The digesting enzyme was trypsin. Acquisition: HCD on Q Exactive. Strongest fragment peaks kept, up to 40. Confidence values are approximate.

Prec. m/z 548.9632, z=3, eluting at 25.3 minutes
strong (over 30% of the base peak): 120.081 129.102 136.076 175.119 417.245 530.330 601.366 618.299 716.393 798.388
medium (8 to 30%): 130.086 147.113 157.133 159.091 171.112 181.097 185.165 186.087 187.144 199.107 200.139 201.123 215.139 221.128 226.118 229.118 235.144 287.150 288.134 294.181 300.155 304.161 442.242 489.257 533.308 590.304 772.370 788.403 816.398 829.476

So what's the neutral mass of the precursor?
Result 1643.868 Da; calc: (m/z − 1.00728) × 3.

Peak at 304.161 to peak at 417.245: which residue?
It works out to 113.084, which fits leucine or isoleucine (L/I) (residue mass 113.084).

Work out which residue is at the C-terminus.
It is arginine (R).

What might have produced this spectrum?
FRGQEPTIDALLER (very high, 99%)

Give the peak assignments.
120.081 is immonium F, 171.112 is int. PT-CO, 175.119 is y1, 181.097 is int. PT-H2O, 186.087 is int. GQ, 187.144 is int. TI-CO, 199.107 is int. PT, 201.123 is int. ID-CO, 215.139 is int. TI, 229.118 is int. ID, 287.150 is b2-NH3, 300.155 is int. IDA, 304.161 is y2, 417.245 is y3, 489.257 is b4, 530.330 is y4, 590.304 is a5, 601.366 is y5, 618.299 is b5, 716.393 is y6, 788.403 is a7, 798.388 is b7-H2O, 816.398 is b7, 829.476 is y7